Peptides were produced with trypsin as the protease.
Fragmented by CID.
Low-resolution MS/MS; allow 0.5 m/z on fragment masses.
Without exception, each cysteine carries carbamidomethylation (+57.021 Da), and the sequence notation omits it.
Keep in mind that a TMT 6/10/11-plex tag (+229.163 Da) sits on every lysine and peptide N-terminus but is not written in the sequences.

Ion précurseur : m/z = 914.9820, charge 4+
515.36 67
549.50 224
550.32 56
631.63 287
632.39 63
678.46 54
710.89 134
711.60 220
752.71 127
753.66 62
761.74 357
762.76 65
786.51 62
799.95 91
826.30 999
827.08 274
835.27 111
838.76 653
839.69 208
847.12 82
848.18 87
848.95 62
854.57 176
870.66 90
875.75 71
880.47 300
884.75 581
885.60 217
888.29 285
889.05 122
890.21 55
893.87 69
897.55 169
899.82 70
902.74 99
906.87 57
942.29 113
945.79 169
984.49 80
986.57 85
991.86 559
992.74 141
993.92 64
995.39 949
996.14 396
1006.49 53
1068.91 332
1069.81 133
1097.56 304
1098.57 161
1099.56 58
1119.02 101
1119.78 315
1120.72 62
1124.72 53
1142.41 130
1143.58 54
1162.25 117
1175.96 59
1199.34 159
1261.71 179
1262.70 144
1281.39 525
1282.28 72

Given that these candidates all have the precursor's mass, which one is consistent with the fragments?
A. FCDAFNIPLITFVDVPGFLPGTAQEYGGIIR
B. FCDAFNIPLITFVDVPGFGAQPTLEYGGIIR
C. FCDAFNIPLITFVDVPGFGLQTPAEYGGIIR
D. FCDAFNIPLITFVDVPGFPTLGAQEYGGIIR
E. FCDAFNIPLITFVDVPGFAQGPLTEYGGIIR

Answer A: FCDAFNIPLITFVDVPGFLPGTAQEYGGIIR.

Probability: 99%
Peak labels: {"515.36": "y5", "678.46": "y6", "1006.49": "y9", "1261.71": "y12", "631.63": "y12(2+)", "838.76": "y16(2+)", "888.29": "y17(2+)", "945.79": "y18(2+)", "995.39": "y19(2+)", "1119.02": "y21(2+)", "1175.96": "y22(2+)", "984.49": "b6", "1097.56": "b7", "991.86": "b15(2+)", "1142.41": "b18(2+)", "761.74": "y14(2+) or b11(2+)", "1068.91": "y20(2+) or b17(2+)", "1098.57": "b7 isotope", "1262.70": "y12 isotope"}